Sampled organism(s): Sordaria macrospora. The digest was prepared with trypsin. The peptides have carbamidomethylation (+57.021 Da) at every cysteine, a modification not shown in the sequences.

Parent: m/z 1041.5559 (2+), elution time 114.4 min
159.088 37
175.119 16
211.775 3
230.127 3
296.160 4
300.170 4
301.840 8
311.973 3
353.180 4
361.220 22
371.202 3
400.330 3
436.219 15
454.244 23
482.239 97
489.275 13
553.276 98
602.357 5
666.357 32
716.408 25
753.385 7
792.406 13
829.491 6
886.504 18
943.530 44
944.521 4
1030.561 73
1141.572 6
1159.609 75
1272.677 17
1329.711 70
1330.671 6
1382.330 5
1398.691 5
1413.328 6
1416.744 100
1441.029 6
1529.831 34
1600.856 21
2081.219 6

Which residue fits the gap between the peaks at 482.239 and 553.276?
They sit 71.037 apart, and that matches alanine (A) (residue mass 71.037).

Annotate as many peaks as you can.
175.119: y1+ +R | 361.220: y3+ +SV | 489.275: y4+ +Q | 602.357: y5+ +L | 716.408: y6+ +N | 829.491: y7+ +I | 886.504: y8+ +G | 943.530: y9+ +G | 1030.561: y10+ +S | 1159.609: y11+ +E | 1272.677: y12+ +L | 1329.711: y13+ +G | 1416.744: y14+ +S | 1529.831: y15+ +L | 1600.856: y16+ +A | 296.160: b3+ +[-17.0265]-QAL | 482.239: b4+ +W | 553.276: b5+ +A | 666.357: b6+ +L | 753.385: b7+ +S | 792.406: b8-H2O+ | 454.244: a4+ | 300.170: internal LW

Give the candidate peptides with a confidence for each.
[-17.0265]-QALWALSGLESGGINLQSVR
Posterior probability: 0.99